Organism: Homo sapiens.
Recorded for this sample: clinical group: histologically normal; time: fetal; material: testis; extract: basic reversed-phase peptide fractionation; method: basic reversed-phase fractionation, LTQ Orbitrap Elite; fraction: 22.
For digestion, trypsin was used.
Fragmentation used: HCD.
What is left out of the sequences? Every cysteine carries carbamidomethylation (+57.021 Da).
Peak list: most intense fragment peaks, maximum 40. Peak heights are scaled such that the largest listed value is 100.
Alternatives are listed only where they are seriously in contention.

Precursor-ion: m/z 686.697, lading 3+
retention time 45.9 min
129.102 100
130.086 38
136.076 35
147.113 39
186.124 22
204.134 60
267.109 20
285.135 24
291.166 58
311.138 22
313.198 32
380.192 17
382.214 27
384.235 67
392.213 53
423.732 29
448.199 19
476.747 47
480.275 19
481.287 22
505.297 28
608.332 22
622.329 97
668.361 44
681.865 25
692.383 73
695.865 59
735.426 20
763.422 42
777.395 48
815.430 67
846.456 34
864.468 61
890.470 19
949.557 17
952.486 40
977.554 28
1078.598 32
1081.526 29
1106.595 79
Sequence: [Carbamyl]-LRAPPNATLEHFYLTSGK (prob. 0.99)
Elemental formula: C93H144N26O27
Calculated monoisotopic mass: 2057.0694 Da
Share of listed intensity explained: 96%
Protein match: Ceramide synthase 2 (CERS2, Q96G23)
Organism: Homo sapiens
Observed mass: 2057.069 Da
Order taken from the database: L1-R2, P5-N6
Ions assigned: 147.113 is y1, 204.134 is y2, 291.166 is y3, 392.213 is y4, 505.297 is y5, 668.361 is y6, 815.430 is y7, 952.486 is y8, 476.747 is y8²⁺, 1081.526 is y9, 313.198 is b2, 384.235 is b3, 481.287 is b4, 692.383 is b6, 763.422 is b7, 382.214 is b7²⁺, 864.468 is b8, 977.554 is b9, 1106.595 is b10, 622.329 is b11²⁺, 695.865 is b12²⁺, 777.395 is b13²⁺, 130.086 is y1-NH3, 186.124 is y2-H2O, 846.456 is b8-H2O, 423.732 is b8-H2O²⁺, 480.275 is b9-H2O²⁺, 129.102 is a1, 735.426 is a7, 949.557 is a9, 1078.598 is a10, 267.109 is EH internal, 285.135 is HF internal, 311.138 is FY internal, 380.192 is LEH internal, 448.199 is HFY internal, 136.076 is Y immonium